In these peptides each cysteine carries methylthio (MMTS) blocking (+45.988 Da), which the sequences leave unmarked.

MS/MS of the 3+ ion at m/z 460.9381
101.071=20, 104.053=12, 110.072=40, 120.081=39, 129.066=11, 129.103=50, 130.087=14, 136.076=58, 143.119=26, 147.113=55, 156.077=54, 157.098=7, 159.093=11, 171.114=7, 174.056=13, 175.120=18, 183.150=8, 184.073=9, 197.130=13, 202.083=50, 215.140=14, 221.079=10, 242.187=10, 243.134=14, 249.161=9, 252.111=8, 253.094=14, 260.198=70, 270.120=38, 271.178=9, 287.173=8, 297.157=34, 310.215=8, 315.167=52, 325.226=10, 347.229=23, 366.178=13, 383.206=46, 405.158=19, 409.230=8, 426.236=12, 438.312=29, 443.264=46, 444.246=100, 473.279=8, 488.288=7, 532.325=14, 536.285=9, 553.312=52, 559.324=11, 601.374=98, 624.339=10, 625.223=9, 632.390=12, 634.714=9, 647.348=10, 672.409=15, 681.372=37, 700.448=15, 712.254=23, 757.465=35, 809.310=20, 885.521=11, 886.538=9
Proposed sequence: KPVLYVGAGILNH (prob. 99%)
Modified residues: none | Mass error: -0.0 ppm | Share of listed intensity explained: 50% | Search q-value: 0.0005 | From protein: Acetolactate synthase catalytic subunit, mitochondrial (ILV2, P07342) | Location: 301-313 | Species: Saccharomyces cerevisiae | Measured neutral mass: 1379.792 Da | Peptide ends: one end was not made by the enzyme
Matched peaks: y(1) 156.077; y(2) 270.120; y(3) 383.206; y(5) 553.312; y(7) 681.372; b(3) 325.226; b(4) 438.312; b(5) 601.374; b(6) 700.448; b(7) 757.465; b(9) 885.521; b(9)++ 443.264; y(2)-H2O 252.111; y(2)-NH3 253.094; y(3)-NH3 366.178; y(5)-NH3 536.285; internal GA-CO 101.071; internal GA 129.066; internal VG-CO 129.103; internal GI-CO 143.119; internal VG 157.098; internal GI 171.114; internal PV 197.130; internal PVL 310.215; internal PVLY 473.279; imm H 110.072; imm Y 136.076

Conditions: Species of origin: Saccharomyces cerevisiae. Sample conditions: material: mitochondria; method: Orbitrap Exploris 480, DDA positive mode. The peptides result from digestion with trypsin.